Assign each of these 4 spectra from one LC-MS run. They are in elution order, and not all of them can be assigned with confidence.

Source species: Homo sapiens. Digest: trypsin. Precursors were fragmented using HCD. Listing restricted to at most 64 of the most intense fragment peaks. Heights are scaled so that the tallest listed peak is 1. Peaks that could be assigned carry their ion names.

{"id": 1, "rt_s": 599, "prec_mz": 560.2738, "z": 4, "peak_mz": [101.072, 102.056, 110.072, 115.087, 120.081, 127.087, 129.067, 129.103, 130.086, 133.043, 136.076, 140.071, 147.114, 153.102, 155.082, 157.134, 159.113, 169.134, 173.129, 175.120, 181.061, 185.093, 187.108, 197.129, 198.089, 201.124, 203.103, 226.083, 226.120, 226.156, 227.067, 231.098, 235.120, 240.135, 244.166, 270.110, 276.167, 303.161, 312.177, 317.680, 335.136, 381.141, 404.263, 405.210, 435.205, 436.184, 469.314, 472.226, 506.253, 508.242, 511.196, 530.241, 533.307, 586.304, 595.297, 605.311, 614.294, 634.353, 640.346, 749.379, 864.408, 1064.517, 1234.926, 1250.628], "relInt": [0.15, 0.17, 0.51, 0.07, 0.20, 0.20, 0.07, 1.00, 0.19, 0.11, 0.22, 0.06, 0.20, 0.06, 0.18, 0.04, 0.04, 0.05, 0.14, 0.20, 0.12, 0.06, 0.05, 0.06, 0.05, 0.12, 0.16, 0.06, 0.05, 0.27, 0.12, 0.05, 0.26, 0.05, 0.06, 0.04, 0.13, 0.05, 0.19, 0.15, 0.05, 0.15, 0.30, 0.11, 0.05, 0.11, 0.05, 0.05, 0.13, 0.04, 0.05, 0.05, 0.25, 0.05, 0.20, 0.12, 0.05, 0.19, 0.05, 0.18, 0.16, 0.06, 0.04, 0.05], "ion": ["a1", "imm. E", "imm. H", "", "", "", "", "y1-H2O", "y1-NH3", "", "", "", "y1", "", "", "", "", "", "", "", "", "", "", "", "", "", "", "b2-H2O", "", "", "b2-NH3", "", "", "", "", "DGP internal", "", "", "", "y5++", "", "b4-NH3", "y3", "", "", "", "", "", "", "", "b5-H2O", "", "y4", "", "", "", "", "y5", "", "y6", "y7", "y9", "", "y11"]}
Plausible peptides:
1. QDGPMPKPHSVSLN[Deamidated]DTETRK (0.90)
Mods: deamidation on N14; Intensity explained: 47%; Backbone bonds with an ion: 8 of 19; Observed mass: 2237.066 Da; Stretches of unproven order: Q1-H9, S10-V11, S12-L13, T18-R19

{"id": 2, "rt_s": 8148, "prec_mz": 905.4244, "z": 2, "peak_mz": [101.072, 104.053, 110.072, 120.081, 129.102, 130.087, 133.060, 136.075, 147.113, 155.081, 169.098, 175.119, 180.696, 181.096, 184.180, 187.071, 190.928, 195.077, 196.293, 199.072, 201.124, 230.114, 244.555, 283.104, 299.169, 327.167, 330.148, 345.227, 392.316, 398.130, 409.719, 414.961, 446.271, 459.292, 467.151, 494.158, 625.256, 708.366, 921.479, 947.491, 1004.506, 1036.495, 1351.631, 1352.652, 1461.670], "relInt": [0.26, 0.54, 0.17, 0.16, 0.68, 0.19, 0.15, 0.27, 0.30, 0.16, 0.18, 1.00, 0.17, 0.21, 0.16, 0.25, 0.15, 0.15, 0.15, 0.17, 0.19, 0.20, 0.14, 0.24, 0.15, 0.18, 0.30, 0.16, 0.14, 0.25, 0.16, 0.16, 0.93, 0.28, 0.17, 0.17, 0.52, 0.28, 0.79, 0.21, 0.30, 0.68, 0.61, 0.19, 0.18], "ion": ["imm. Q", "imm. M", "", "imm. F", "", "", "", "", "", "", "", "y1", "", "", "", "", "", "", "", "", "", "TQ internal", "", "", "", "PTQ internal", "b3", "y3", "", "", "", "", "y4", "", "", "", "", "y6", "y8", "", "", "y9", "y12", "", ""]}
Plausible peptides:
1. MPTQSEVDNVFDTGLR at M+1 (0.75)
2. MPTQ[Deamidated]SEVDNVFDTGLR (0.15)
The 1 Da shift has two readings: isotope or deamidation.
Observed mass: 1808.834 Da (M+1 peak)

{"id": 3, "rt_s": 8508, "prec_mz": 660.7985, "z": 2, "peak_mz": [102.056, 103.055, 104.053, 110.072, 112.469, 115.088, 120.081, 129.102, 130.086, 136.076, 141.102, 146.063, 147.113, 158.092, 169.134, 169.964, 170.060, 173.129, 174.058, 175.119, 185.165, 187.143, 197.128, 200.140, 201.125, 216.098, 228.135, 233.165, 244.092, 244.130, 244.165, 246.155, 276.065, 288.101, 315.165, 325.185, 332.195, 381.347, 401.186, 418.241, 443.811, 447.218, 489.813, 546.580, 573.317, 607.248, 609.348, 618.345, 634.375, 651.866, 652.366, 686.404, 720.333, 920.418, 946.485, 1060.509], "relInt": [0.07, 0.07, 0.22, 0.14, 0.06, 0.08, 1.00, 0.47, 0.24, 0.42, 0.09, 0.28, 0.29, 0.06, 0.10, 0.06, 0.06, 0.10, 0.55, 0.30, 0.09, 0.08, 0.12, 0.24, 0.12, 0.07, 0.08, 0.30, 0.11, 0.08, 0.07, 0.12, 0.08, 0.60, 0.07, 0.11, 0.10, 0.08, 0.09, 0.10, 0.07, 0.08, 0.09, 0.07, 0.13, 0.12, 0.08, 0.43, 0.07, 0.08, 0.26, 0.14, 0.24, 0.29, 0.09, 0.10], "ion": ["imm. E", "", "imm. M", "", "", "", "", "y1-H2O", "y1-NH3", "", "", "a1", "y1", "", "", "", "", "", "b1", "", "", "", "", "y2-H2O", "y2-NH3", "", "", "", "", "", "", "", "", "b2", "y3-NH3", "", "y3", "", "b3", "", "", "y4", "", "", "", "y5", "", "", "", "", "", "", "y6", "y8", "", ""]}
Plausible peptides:
1. [Acetyl]-MNLAEIC[Carbamidomethyl]DNAK (0.99)
Mods: acetylation on the N-terminus and carbamidomethylation on C7; Intensity explained: 42%; Backbone bonds with an ion: 8 of 10; Observed mass: 1319.582 Da; Stretches of unproven order: A4-E5, N9-A10

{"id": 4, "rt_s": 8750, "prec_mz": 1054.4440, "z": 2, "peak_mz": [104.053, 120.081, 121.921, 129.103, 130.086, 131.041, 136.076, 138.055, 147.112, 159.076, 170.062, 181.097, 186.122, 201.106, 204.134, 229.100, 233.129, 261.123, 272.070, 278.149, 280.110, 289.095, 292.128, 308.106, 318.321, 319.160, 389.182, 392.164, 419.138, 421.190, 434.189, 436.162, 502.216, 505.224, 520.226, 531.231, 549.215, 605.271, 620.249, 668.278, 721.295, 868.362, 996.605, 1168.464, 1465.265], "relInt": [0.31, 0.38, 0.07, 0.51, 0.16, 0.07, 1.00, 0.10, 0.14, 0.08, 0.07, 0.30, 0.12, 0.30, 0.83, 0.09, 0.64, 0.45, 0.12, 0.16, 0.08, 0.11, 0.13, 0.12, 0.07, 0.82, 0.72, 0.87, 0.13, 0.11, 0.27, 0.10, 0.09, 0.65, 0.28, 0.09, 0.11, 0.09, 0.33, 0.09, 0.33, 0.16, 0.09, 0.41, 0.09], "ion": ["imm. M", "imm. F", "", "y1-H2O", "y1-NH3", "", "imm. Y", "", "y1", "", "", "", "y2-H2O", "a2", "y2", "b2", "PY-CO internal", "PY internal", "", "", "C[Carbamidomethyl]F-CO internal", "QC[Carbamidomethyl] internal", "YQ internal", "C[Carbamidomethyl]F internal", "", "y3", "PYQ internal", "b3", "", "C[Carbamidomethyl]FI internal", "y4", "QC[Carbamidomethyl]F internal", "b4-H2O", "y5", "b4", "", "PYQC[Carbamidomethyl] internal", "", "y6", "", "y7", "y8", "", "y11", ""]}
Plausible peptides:
1. MPYQC[Carbamidomethyl]FIN[Deamidated]GQFTDADDGK (0.80)
2. MPYQC[Carbamidomethyl]FINGQ[Deamidated]FTDADDGK (0.20)
The doubt is over which residue is modified.
Observed mass: 2106.873 Da